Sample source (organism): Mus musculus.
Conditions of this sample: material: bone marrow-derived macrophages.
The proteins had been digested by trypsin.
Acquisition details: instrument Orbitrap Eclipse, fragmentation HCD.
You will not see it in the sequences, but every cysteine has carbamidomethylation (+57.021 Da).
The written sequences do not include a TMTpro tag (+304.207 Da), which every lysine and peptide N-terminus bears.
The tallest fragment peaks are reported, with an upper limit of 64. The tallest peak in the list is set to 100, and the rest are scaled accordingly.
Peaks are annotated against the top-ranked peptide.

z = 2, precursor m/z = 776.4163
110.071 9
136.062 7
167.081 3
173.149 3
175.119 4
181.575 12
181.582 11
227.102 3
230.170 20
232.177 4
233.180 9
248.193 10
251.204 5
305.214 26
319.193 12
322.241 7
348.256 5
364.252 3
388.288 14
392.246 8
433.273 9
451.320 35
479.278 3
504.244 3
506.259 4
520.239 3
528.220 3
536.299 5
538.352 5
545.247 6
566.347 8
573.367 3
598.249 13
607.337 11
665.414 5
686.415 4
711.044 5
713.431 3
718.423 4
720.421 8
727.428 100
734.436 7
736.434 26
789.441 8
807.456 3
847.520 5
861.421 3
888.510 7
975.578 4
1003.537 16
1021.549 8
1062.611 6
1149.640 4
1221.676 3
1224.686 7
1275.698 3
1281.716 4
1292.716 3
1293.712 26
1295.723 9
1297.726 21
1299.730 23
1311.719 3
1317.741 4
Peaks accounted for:
451.320 → y1
566.347 → y2
665.414 → y3
392.246 → b1
479.278 → b2
536.299 → b3
607.337 → b4
720.421 → b5
734.436 → y4-H3PO4
847.520 → y5-H3PO4
975.578 → y7-H3PO4
1062.611 → y8-H3PO4
789.441 → b6-H3PO4
888.510 → b7-H3PO4
1003.537 → b8-H3PO4
364.252 → a1
727.428 → precursor-H3PO4^2
305.214 → cleaved tag
Assignment: SSGALS(ph)VDK - 0.99
Modifications: phosphorylation on S6; Monoisotopic mass: 1550.8202 Da; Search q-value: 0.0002; Protein's organism: Mus musculus; Measured neutral mass: 1550.818 Da